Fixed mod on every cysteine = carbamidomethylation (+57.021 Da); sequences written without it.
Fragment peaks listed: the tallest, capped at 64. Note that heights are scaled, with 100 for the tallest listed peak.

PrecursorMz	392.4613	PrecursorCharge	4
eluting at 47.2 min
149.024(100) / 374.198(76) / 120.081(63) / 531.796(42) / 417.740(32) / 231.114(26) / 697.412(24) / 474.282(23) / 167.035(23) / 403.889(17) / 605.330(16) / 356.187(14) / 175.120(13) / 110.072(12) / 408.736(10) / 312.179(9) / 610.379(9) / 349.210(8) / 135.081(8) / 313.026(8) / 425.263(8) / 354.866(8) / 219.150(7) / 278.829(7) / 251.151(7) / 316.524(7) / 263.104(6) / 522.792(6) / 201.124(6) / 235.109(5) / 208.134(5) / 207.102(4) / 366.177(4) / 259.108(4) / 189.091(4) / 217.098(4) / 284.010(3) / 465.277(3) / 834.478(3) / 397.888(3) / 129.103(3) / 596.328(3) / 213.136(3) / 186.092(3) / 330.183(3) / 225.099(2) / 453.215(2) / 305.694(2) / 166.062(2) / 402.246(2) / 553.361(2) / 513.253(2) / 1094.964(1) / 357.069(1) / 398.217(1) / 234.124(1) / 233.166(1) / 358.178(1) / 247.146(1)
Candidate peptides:
1. [Gln->pyro-Glu]-QFVFDLHSGKLHR (99%)
Modified residues: cyclisation to pyroglutamate on the N-terminus; Chemical formula: C73H107N21O18; Precursor mass error: +3.7 ppm; Backbone bonds with an ion: 11 of 12; Protein match: Endoplasmic reticulum resident protein 44 (ERP44, Q9BS26); Taxon: Homo sapiens; Residues the ladder does not order: Q1-F2
Assigned peaks:
110.072 immonium H
120.081 immonium F
175.120 y1
213.136 y3++
219.150 internal FV-CO
225.099 internal HS
231.114 a2
235.109 internal FD-CO
247.146 internal FV
251.151 internal LH
259.108 b2
263.104 internal FD
278.829 y7+++
305.694 y5++
312.179 y2
316.524 y8+++
330.183 a3
349.210 y6++
354.866 y9+++
358.178 b3
366.177 internal DLH
403.889 y10+++
408.736 y7-H2O++
417.740 y7++
425.263 y3
465.277 y8-H2O++
474.282 y8++
522.792 y9-H2O++
531.796 y9++
553.361 y4
596.328 y10-H2O++
605.330 y10++
610.379 y5
697.412 y6
834.478 y7

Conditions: Organism(s): Homo sapiens. Protease: trypsin. The peptide ions were fragmented by HCD.